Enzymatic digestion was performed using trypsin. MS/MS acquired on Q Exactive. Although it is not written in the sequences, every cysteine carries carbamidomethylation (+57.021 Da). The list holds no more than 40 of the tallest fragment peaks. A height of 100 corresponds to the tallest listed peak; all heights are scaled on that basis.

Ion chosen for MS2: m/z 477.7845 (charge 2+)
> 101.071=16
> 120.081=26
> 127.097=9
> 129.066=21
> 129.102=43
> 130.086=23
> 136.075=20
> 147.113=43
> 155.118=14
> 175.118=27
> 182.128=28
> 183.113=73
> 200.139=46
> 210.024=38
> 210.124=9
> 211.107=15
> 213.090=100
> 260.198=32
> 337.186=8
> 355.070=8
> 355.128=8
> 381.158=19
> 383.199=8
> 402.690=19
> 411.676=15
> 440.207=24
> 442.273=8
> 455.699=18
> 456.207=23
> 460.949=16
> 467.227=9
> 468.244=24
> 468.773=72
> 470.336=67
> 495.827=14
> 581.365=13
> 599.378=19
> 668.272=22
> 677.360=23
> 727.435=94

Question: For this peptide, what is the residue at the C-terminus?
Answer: Lysine [K].

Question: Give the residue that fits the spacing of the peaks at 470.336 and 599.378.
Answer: Measured gap 129.042 versus residue mass 129.043: a match to glutamate (E).

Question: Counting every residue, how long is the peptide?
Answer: 9 residues in total.

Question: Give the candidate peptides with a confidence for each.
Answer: QVGAEPLLK [high, 99%]

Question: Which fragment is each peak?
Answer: 727.44 = y7 | 468.77 = prec-H2O++ | 470.34 = y4 | 200.14 = a2 | 147.11 = y1 | 129.10 = y1-H2O | 260.20 = y2 | 677.36 = b7-H2O | 130.09 = y1-NH3 | 129.07 = internal GA | 599.38 = y5 | 101.07 = a1 | 211.11 = b2-NH3 | 581.37 = y5-H2O | 467.23 = b5-H2O | 210.12 = b2-H2O

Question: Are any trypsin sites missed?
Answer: None.

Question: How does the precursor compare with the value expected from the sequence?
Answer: The theoretical value, m/z 477.7846, yields a relative error of -0.1 ppm.

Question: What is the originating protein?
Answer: Probable multidrug resistance ABC transporter ATP-binding/permease protein YheH (yheH, O07549), residues 542 to 550.

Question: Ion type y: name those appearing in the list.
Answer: y1, y2, y4, y5 and y7.